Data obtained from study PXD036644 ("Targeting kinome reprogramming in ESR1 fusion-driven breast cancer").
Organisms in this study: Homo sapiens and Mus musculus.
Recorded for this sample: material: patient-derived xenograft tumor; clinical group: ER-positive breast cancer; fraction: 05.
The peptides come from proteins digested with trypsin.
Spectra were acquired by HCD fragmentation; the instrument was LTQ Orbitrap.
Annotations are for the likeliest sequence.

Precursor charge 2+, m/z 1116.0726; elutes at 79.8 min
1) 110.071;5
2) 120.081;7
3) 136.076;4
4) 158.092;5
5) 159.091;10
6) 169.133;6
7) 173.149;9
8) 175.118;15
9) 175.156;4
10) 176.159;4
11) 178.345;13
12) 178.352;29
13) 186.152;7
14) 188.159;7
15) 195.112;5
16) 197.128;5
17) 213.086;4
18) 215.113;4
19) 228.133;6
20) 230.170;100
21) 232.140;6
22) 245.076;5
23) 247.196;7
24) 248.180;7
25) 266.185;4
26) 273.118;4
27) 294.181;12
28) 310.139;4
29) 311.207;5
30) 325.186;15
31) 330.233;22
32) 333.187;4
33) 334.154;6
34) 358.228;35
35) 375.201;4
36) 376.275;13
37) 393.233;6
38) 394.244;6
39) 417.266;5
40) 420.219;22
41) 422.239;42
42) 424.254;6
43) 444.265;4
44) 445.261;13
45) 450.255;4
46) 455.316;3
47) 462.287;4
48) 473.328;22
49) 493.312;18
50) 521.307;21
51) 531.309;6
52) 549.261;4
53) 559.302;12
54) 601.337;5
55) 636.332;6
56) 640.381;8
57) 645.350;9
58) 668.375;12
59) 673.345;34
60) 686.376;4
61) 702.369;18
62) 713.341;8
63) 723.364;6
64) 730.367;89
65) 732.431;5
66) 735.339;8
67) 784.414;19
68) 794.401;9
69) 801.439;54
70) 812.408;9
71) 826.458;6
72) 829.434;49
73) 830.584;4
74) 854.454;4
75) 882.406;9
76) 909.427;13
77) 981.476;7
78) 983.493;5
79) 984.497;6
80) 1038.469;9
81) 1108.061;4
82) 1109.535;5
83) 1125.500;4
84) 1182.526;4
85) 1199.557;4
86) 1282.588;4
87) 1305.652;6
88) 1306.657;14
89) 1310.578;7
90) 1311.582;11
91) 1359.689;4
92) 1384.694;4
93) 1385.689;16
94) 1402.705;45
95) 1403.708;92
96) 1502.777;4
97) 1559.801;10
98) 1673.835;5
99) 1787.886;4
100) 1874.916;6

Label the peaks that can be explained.
175.12 -> y1 +R | 232.14 -> y2 +G | 333.19 -> y3 +T | 420.22 -> y4 +S | 549.26 -> y5 +E | 735.34 -> y6 +W | 882.41 -> y7 +F | 981.48 -> y8 +V | 1109.54 -> y9 +Q | 1305.65 -> y11 +PV | 1402.71 -> y12 +P | 358.23 -> b1 +(+229.16)-Q | 445.26 -> b2 +S | 559.30 -> b3 +N | 673.35 -> b4 +N | 730.37 -> b5 +G | 829.43 -> b6 +V | 158.09 -> y1-NH3 | 215.11 -> y2-NH3 | 1384.69 -> y12-H2O | 1385.69 -> y12-NH3 | 713.34 -> b5-NH3 | 812.41 -> b6-NH3 | 330.23 -> a1 | 417.27 -> a2 | 531.31 -> a3 | 645.35 -> a4 | 702.37 -> a5 | 801.44 -> a6 | 294.18 -> VPP internal | 325.19 -> PVQ internal | 375.20 -> QVF internal | 422.24 -> PPVQ internal | 424.25 -> PVQV internal | 521.31 -> PPVQV internal | 668.38 -> PPVQVF internal | 120.08 -> immonium F | 159.09 -> immonium W | 230.17 -> intact tag

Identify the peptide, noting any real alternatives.
(+229.16)-QSNNGVPPVQVFWESTGR 0.99
Likely also present: (+229.16)-YGWSADESGQIFIC(+57.02)SQEESIK(+229.16)PK(+229.16), 3+, precursor 1116.24. Ions: 376.28 -> y1 | 450.26 -> b2 | 473.33 -> y2 | 636.33 -> b3 | 723.36 -> b4 | 794.40 -> b5 | 830.58 -> y3 | 909.43 -> b6 | 1038.47 -> b7 | 1125.50 -> b8 | 1182.53 -> b9 | 1310.58 -> b10